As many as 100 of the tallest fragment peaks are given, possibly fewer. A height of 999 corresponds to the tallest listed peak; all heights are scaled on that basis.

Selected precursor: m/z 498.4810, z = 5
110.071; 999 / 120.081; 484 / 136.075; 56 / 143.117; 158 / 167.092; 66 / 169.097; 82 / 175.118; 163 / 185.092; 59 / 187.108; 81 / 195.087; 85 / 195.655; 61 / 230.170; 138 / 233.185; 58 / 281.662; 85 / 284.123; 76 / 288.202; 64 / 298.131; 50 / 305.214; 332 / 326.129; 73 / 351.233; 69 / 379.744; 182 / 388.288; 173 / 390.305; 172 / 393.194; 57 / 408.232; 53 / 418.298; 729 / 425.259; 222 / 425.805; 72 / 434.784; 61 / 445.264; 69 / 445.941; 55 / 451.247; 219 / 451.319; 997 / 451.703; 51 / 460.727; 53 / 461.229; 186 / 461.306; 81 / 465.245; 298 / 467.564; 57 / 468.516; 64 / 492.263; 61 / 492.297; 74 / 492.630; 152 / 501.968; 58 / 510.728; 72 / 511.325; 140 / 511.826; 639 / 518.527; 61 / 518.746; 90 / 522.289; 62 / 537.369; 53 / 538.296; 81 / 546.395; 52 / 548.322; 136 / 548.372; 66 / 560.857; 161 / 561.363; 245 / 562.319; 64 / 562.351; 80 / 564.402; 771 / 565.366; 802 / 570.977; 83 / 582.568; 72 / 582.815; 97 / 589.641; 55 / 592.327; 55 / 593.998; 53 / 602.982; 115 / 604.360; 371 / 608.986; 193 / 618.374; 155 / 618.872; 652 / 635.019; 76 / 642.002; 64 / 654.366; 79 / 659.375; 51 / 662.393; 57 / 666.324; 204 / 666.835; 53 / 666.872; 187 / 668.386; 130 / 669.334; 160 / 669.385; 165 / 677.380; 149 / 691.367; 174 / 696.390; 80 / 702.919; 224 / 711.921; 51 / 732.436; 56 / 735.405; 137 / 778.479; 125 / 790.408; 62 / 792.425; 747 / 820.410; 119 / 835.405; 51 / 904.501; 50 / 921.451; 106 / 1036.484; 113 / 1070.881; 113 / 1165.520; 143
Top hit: [TMTpro]-IFVGGIK[TMTpro]EDTEEHHLR, 0.50; else [TMTpro]-LFVGGIK[TMTpro]EDTEEHHLR, 0.50
Precursor neutral mass: 2487.369 Da
Fragment assignments (top candidate):
110.071  Imm-H
120.081  Imm-F
175.118  y1
281.662  y4 2+
288.202  y2
305.214  intact tag
390.305  a1
408.232  y3-NH3
418.298  b1
425.259  y3
461.229  y7 2+
518.746  y8 2+
537.369  a2
562.319  y4
565.366  b2
570.977  y11 3+
608.986  y13 3+
642.002  y14 3+
677.380  K[TMTpro]ED internal
691.367  y5
778.479  b5
790.408  y10-H2O 2+
820.410  y6
921.451  y7
1036.484  y8
1165.520  y9

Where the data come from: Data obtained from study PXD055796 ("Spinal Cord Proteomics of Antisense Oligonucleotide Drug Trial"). Organism(s): Homo sapiens. Sample details: run type: fraction series; material: spinal cord tissue; extract: high-pH reversed-phase peptide fraction; fraction: 06. The protease used was trypsin. Instrument: Orbitrap Astral, HCD.